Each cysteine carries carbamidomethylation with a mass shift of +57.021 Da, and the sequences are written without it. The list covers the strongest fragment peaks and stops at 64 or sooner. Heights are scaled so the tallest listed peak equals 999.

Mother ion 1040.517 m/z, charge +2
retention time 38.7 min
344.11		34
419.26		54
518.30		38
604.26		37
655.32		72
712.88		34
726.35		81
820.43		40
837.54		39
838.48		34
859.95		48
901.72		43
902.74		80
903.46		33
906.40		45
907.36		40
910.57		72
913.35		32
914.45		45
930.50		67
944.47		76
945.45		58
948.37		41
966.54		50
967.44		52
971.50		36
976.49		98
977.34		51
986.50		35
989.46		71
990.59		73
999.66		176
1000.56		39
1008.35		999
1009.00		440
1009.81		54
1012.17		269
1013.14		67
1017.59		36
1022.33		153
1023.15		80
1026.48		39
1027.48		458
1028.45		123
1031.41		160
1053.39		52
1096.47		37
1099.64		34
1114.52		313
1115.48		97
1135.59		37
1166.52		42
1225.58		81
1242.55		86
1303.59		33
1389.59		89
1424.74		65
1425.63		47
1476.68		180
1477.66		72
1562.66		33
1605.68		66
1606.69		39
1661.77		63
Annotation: {"344.11": "b3-H2O", "419.26": "y4", "518.30": "y5", "604.26": "b5", "655.32": "y6", "726.35": "y7", "820.43": "b7-H2O", "859.95": "y16(2+)", "910.57": "y17(2+)", "913.35": "y9-NH3", "930.50": "y9", "948.37": "b8-H2O", "966.54": "b8", "1027.48": "y10", "1028.45": "y10 isotope", "1031.41": "precursor-H2O(2+)", "1053.39": "b9", "1096.47": "y11-H2O", "1114.52": "y11", "1115.48": "y11 isotope", "1225.58": "y12-NH3", "1242.55": "y12", "1389.59": "y13", "1425.63": "b13", "1476.68": "y14", "1477.66": "y14 isotope", "1562.66": "b14", "1605.68": "y15", "1606.69": "y15 isotope", "1661.77": "b15"}
Assignment: M[Oxidation]LTLESFQSPGFAHVSGQK
ID confidence: 99%
Modified residues: oxidation on M1; Theoretical neutral mass: 2079.0095 Da; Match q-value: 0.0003; Neutral mass: 2079.019 Da; Order taken from the database: M1-L2, G11-F12, S16-K19

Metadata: Sample details: run type: standard; material: synthetic tryptic peptide pool. Spectra were acquired by CID fragmentation; the instrument was Orbitrap Fusion ETD. Low-resolution MS/MS; allow 0.5 m/z on fragment masses. These are synthetic peptides, not a digest.